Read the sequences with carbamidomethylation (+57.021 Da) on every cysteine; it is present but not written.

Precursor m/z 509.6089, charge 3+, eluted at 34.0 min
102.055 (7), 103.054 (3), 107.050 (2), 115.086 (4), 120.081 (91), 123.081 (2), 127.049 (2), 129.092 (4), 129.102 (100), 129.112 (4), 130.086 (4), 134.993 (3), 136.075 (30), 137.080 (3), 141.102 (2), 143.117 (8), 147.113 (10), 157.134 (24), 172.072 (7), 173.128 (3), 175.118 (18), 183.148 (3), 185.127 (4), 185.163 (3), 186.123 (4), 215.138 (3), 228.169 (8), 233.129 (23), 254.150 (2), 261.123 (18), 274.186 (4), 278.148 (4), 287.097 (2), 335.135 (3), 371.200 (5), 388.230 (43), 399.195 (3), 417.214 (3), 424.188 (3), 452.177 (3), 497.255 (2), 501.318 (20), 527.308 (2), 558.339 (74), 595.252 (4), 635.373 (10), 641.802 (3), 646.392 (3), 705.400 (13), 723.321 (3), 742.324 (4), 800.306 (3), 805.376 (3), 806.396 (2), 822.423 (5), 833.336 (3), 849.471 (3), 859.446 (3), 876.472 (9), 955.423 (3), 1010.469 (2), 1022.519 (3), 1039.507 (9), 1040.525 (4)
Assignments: y1 175.118 | y2 274.186 | y3 388.230 | y4 501.318 | y5 558.339 | y6 705.400 | y8 876.472 | b2 228.169 | b7 822.423 | y3-NH3 371.200 | y8-NH3 859.446 | y9-NH3 1022.519 | y11-NH3++ 641.802 | b7-NH3 805.376 | int. GN 172.072 | int. PY-CO 233.129 | int. PY 261.123 | int. YGN 335.135 | int. PYY 424.188 | int. PYYGN 595.252 | F immonium 120.081 | R immonium 129.112 | Y immonium 136.075
Likeliest peptide: VKPYYGNFGINVR
Probability: 99%
Competing matches: none
Formula: C72H107N19O18 | Bonds covered: 8 of 12 | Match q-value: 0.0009 | Measured neutral mass: 1525.805 Da

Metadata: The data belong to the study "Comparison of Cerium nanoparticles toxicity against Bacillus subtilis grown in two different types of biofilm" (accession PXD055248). The material is from Bacillus subtilis. The sample: strain: NCIB3610. Enzyme: trypsin. Spectra were acquired on Q Exactive.